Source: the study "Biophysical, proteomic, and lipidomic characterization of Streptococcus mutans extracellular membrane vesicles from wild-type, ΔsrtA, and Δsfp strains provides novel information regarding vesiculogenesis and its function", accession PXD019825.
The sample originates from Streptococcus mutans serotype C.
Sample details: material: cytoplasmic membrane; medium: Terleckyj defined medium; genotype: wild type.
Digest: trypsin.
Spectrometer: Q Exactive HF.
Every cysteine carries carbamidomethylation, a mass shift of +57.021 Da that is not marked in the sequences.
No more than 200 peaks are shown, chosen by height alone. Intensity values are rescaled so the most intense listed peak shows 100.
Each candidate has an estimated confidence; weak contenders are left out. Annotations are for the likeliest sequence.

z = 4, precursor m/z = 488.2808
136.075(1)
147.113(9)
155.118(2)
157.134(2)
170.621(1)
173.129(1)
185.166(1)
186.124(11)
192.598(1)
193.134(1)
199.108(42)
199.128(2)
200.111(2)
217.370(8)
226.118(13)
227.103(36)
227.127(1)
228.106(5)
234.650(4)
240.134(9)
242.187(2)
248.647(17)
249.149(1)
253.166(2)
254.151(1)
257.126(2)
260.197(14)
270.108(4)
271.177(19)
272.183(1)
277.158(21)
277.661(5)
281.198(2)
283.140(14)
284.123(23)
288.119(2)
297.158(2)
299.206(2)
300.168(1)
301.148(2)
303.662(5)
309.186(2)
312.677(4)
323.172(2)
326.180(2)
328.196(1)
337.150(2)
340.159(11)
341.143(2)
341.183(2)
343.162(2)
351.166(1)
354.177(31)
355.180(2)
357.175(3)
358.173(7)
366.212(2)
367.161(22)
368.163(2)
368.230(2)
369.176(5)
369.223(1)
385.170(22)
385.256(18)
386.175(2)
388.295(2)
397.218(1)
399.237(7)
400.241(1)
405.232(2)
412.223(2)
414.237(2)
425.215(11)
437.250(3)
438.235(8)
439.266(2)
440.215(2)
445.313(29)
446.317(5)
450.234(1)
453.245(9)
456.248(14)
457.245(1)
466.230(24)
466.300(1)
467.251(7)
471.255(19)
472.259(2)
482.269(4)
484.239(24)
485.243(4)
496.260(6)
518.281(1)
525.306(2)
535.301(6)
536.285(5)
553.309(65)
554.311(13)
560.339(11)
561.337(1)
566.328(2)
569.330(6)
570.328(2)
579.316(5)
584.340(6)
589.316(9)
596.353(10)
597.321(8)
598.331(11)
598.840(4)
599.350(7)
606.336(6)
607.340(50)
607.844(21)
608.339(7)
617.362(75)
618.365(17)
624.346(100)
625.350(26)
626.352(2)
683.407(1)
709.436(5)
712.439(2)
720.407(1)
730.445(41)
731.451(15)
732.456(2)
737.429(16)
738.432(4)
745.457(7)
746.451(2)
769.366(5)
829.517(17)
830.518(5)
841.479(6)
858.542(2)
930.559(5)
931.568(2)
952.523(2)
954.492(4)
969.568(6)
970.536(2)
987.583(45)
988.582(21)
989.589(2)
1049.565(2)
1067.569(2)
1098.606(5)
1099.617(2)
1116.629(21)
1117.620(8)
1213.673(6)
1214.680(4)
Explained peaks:
| m/z | ion |
|---|---|
| 147.113 | y1 |
| 186.124 | internal-GK |
| 199.108 | internal-PE-CO |
| 200.111 | internal-PE-CO M+1 |
| 226.118 | internal-PQ |
| 227.103 | internal-PE |
| 228.106 | internal-PE M+1 |
| 240.134 | b5-NH3^2 |
| 242.187 | y2-H2O |
| 248.647 | b5^2 |
| 249.149 | b5^2 M+1 |
| 253.166 | b3-H2O |
| 254.151 | b3-NH3 |
| 257.126 | internal-QGA |
| 260.197 | y2 |
| 270.108 | internal-EGT-H2O |
| 271.177 | b3 |
| 272.183 | b3 M+1 |
| 277.158 | b6^2 |
| 277.661 | b6^2 M+1 |
| 283.140 | internal-PQG |
| 284.123 | internal-PEG |
| 288.119 | internal-EGT |
| 297.158 | internal-APQ |
| 299.206 | internal-GKL |
| 301.148 | internal-DGK |
| 309.186 | y6^2 |
| 312.677 | b7^2 |
| 343.162 | internal-IGDG |
| 354.177 | internal-APQG |
| 355.180 | internal-APQG M+1 |
| 358.173 | internal-GDGK |
| 368.230 | b4 |
| 369.223 | b8^2 |
| 385.170 | internal-PEGT |
| 386.175 | internal-PEGT M+1 |
| 388.295 | y3 |
| 405.232 | y12^3 |
| 414.237 | internal-DGKL |
| 445.313 | y4 |
| 446.317 | y4 M+1 |
| 482.269 | b10^2 |
| 484.239 | internal-PEGTV |
| 485.243 | internal-PEGTV M+1 |
| 535.301 | b6-H2O |
| 536.285 | b6-NH3 |
| 553.309 | b6 |
| 554.311 | b6 M+1 |
| 560.339 | y5 |
| 561.337 | y5 M+1 |
| 596.353 | a7 |
| 597.321 | internal-PEGTVI |
| 598.331 | y12-H2O^2 |
| 599.350 | y6-H2O |
| 606.336 | b7-H2O |
| 607.340 | y12^2 |
| 607.844 | y12^2 M+1 |
| 617.362 | y6 |
| 618.365 | y6 M+1 |
| 624.346 | b7 |
| 625.350 | b7 M+1 |
| 626.352 | b7 M+2 |
| 709.436 | a8 |
| 712.439 | y7-H2O |
| 720.407 | b8-NH3 |
| 730.445 | y7 |
| 731.451 | y7 M+1 |
| 732.456 | y7 M+2 |
| 737.429 | b8 |
| 738.432 | b8 M+1 |
| 829.517 | y8 |
| 830.518 | y8 M+1 |
| 930.559 | y9 |
| 931.568 | y9 M+1 |
| 969.568 | y10-H2O |
| 987.583 | y10 |
| 988.582 | y10 M+1 |
| 989.589 | y10 M+2 |
| 1098.606 | y11-H2O |
| 1099.617 | y11-H2O M+1 |
| 1116.629 | y11 |
| 1213.673 | y12 |
| 1214.680 | y12 M+1 |
Candidate sequences:
#1 KAAPQGAIPEGTVIGDGKLK, 0.99
Molecular formula: C86H148N24O27 | Theoretical neutral mass: 1949.0946 Da | Precursor mass error: -0.2 ppm | Intensity explained: 77% | Bond coverage: 17 of 19 | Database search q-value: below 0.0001 | Protein: PTS system mannose-specific EIIAB component (IGS65_009095, A0AAX1K2V9) | Position in protein: 150-169 | Precursor neutral mass: 1949.094 Da